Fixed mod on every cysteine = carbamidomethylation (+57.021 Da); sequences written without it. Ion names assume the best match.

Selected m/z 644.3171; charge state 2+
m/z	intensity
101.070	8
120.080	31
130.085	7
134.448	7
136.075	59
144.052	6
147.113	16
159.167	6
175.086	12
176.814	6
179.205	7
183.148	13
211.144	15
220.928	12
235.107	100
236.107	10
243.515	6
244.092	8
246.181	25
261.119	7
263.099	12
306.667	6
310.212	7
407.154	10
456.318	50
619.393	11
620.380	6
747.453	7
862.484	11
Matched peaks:
| m/z | ion |
|---|---|
| 147.113 | y1 |
| 246.181 | y2 |
| 456.318 | y4 |
| 619.393 | y5 |
| 747.453 | y6 |
| 862.484 | y7 |
| 263.099 | b2 |
| 130.085 | y1-NH3 |
| 235.107 | a2 |
| 183.148 | int. PI-CO |
| 211.144 | int. PI |
| 244.092 | int. DQ |
| 310.212 | int. PIV |
| 407.154 | int. YDQ |
| 101.070 | imm(Q) |
| 120.080 | imm(F) |
| 136.075 | imm(Y) |
Matches:
* DFYDQYPIVK (0.99)
Modified residues: none | Elemental formula: C62H86N12O18 | Precursor mass error: +1.0 ppm | Share of listed intensity explained: 81% | Bond coverage: 7 of 9 | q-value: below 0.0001 | Source protein: Malonyl CoA-acyl carrier protein transacylase (fabD, A0A0H2ZQZ1) | Position in protein: 21-30 | Species: Streptococcus pneumoniae | Observed mass: 1286.620 Da | Residues whose order the peaks leave open: D1-F2, P7-I8

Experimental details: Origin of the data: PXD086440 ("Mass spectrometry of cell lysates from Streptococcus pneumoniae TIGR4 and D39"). Species listed for the study: Streptococcus pneumoniae TIGR4 and Streptococcus pneumoniae D39. Enzymatic digestion was performed using trypsin. Acquisition was done on Q Exactive HF.